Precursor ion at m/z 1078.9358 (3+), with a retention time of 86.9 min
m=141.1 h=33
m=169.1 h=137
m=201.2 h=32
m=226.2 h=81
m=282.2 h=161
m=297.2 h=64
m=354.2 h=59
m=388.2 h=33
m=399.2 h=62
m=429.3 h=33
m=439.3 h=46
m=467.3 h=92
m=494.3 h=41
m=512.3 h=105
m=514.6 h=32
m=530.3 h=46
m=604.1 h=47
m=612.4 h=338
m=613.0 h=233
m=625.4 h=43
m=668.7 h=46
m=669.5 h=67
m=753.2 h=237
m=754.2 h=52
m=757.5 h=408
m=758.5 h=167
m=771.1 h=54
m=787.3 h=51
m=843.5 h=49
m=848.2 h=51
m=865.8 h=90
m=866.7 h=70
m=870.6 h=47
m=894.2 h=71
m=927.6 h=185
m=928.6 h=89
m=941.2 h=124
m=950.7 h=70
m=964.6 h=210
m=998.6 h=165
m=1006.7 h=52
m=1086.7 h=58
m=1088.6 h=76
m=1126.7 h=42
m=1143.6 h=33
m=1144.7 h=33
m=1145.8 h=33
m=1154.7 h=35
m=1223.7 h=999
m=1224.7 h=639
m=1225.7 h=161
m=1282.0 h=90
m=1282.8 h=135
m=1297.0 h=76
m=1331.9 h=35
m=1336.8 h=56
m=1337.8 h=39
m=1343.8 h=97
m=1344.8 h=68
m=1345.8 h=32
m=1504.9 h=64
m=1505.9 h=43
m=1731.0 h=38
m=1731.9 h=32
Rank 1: ISVETISSLRGSITQGTPALPQAGIPTEALVK (prob. 99%)
Chemical formula: C142H244N38O47; Monoisotopic mass: 3233.7871 Da; Share of listed intensity explained: 66%; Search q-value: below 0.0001; From protein: Nuclear receptor corepressor 1 (Ncor1, Q60974); Location: 1164-1195; Species: Mus musculus; Observed mass: 3233.786 Da
Fragment annotation:
1223.7	y12
1224.7	y12 M+1
757.5	y7
612.4	y12++
753.2	y15++
927.6	y9
758.5	y7 M+1
998.6	y10
282.2	b3-H2O
941.2	b19-H2O++
512.3	b5-H2O
1343.8	b13
865.8	b17++
928.6	y9 M+1
1297.0	y26++
1344.8	b13 M+1
1504.9	y15
1086.7	b10
1336.8	y13
1006.7	b20++
870.6	y8
530.3	b5
625.4	b6-H2O
1505.9	y15 M+1
1337.8	y13 M+1
1731.0	b17
1154.7	b23++
1143.6	b11
429.3	b4
1731.9	b17 M+1
201.2	b2

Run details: Sample: Mus musculus. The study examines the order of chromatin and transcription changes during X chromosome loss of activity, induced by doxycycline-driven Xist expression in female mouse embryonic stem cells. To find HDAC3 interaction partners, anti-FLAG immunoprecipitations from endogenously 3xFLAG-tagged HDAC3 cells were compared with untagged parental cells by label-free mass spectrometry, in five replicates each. Sample details: strain: TX1072 female embryonic stem cell line or derived clone; material: embryonic stem cell nuclear extract; extract: anti-FLAG immunoprecipitation, on-bead digest. Peptides were generated by digestion with trypsin. Setup: Orbitrap Fusion, HCD. Expect fragment mass errors of up to 0.5 m/z.